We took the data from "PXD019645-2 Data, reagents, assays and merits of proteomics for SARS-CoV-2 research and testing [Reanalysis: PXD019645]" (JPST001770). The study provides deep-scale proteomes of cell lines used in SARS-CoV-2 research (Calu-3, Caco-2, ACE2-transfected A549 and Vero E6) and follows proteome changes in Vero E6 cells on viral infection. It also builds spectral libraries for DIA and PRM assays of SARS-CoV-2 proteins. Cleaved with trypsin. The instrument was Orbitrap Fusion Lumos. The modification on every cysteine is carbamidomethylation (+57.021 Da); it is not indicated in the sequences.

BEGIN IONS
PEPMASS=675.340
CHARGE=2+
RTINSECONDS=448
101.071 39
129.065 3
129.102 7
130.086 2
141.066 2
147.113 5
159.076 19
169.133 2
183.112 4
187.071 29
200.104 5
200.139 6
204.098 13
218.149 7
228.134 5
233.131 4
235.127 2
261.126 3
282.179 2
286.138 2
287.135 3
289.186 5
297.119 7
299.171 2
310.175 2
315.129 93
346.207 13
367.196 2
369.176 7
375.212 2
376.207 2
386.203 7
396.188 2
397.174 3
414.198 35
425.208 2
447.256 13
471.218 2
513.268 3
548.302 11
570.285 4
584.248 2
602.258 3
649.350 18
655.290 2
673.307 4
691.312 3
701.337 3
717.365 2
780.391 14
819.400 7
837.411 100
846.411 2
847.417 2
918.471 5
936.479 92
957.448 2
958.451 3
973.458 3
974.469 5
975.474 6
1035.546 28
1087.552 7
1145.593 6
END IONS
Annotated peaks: 147.113 = y1 +K | 218.149 = y2 +A | 289.186 = y3 +A | 346.207 = y4 +G | 447.256 = y5 +T | 548.302 = y6 +T | 649.350 = y7 +T | 780.391 = y8 +M | 837.411 = y9 +G | 936.479 = y10 +V | 1035.546 = y11 +V | 187.071 = b2 +DA | 315.129 = b3 +Q | 414.198 = b4 +V | 513.268 = b5 +V | 570.285 = b6 +G | 129.102 = y1-H2O | 130.086 = y1-NH3 | 200.139 = y2-H2O | 819.400 = y9-H2O | 918.471 = y10-H2O | 1145.593 = y12-H2O | 297.119 = b3-H2O | 396.188 = b4-H2O | 397.174 = b4-NH3 | 159.076 = a2 | 287.135 = a3 | 386.203 = a4 | 129.065 = internal GA | 200.104 = internal AQ | 228.134 = internal QV | 299.171 = internal AQV | 101.071 = imm. Q
Peptide matches:
1. DAQVVGMTTTGAAK - near certain
Theoretical neutral mass: 1348.6657 Da; Bond coverage: 12 of 13; Neutral mass: 1348.665 Da